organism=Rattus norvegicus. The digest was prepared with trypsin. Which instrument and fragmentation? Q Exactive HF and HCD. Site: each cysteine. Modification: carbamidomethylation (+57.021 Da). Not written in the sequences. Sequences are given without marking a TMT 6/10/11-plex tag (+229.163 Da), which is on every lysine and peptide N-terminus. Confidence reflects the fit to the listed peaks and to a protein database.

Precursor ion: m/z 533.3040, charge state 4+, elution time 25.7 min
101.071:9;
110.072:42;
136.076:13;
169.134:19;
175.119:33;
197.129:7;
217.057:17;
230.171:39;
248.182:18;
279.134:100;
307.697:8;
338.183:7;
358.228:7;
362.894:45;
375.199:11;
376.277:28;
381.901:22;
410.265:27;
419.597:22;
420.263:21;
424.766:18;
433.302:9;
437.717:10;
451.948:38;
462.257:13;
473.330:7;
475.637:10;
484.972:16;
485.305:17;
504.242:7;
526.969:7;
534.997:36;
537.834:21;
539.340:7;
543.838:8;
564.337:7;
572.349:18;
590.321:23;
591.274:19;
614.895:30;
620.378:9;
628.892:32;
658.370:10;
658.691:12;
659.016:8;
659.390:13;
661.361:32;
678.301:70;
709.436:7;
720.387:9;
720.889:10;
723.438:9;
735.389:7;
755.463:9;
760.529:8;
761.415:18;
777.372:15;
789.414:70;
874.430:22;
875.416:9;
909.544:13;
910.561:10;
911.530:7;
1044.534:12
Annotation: y1 +R at 175.119, y3 +AE at 375.199, y4 +E at 504.242, y5 +S at 591.274, y6 +S at 678.301, y7 +V at 777.372, y8 +P at 874.430, y8^2+ at 437.717, y10 +GI at 1044.534, b3^2+ +RLD at 307.697, b5^2+ +KD at 543.838, b5^3+ at 362.894, b6^2+ +G at 572.349, b6^3+ at 381.901, b7^2+ +I at 628.892, b7^3+ at 419.597, b8^3+ +P at 451.948, b9^3+ +V at 484.972, b7-17^2+ at 620.378, cleaved tag at 230.171, b9^3+ isotope at 485.305
Leading candidate: RLDKDGIPVSSEAER
Est. probability: 0.99
Alternatives: -
Mods: only the fixed ones
Calculated monoisotopic mass: 2129.1846 Da
Intensity explained: 38%
Cleavages seen: 10 of 14
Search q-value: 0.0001
Protein match: Endoplasmic reticulum-Golgi intermediate compartment protein (Ergic3, D3ZU83)
Protein positions: 162-176
Measured neutral mass: 2129.187 Da